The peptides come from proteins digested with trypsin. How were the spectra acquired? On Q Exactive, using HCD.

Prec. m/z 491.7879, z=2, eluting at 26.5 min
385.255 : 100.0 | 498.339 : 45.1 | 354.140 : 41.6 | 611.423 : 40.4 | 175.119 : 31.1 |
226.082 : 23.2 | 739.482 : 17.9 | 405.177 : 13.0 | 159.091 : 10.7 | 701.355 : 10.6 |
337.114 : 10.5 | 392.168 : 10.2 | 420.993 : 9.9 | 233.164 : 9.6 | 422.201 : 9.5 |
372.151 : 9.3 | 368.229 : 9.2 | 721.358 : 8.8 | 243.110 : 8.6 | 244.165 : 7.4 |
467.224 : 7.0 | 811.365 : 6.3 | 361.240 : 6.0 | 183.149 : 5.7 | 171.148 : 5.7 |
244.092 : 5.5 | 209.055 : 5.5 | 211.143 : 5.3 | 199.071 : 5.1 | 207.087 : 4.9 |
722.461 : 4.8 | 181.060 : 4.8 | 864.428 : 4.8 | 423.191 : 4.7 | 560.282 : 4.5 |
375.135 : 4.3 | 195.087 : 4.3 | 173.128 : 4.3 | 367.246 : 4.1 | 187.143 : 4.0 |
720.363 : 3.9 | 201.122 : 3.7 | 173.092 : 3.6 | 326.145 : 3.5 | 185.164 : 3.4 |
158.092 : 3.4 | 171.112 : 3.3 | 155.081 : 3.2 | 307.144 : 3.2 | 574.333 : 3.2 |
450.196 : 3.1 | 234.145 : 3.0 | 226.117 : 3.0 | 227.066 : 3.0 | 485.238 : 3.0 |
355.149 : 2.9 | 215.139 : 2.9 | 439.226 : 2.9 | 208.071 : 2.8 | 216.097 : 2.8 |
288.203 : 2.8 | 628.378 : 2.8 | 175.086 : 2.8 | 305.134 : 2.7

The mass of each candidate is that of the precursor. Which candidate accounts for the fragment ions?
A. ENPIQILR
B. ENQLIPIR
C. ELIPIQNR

Candidate B.

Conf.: 99%
Fragment annotation: y1 = 175.119, y2 = 288.203, y3 = 385.255, y4 = 498.339, y5 = 611.423, y6 = 739.482, b2 = 244.092, b3 = 372.151, b4 = 485.238, y1-17 = 158.092, y3-18 = 367.246, y3-17 = 368.229, y6-17 = 722.461, b2-18 = 226.082, b2-17 = 227.066, b3-18 = 354.140, b4-18 = 467.224, a2 = 216.097, int IP-28 = 183.149, int IP = 211.143, int NQ = 243.110